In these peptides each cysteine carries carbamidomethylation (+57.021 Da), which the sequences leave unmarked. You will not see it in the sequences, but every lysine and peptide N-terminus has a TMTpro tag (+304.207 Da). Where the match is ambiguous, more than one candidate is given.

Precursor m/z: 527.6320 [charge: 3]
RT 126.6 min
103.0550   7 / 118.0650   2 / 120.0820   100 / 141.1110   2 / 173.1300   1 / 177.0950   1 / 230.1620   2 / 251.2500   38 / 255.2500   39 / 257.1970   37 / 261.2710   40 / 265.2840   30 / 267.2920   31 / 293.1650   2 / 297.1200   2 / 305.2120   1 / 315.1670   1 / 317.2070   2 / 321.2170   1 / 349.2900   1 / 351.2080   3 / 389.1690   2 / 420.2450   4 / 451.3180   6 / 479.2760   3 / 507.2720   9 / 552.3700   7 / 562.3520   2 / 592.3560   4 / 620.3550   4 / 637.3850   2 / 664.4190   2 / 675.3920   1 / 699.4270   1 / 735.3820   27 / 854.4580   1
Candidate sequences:
#1 DSLDFFTK (prob. 99%)
Modified residues: only the fixed ones
Elemental formula: C61[13C]14H115N11[15N]4O21
Calculated mass: 1579.8743 Da
Precursor mass error: -0.1 ppm
Intensity explained: 39%
Bonds covered: 6 of 7
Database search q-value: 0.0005
From protein: Guanine nucleotide-binding protein-like 3 (Gnl3, A0A9J7F2E1)
Protein's organism: Cricetulus griseus
Observed mass: 1579.874 Da
Peaks accounted for: 120.0820 immonium F, 735.3820 b4, 507.2720 b2, 552.3700 y2, 451.3180 y1, 620.3550 b3, 592.3560 a3, 479.2760 a2, 305.2120 whole tag, 699.4270 y3

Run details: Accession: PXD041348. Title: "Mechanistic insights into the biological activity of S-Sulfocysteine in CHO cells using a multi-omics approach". The biological source of the sample is Cricetulus griseus. Sample details: run type: fraction series; strain: CHO-K1 GS; material: cells; extract: tryptic peptides, high pH reversed-phase fraction; fraction: fraction 3. The proteins were cleaved with trypsin. Recorded on timsTOF Pro.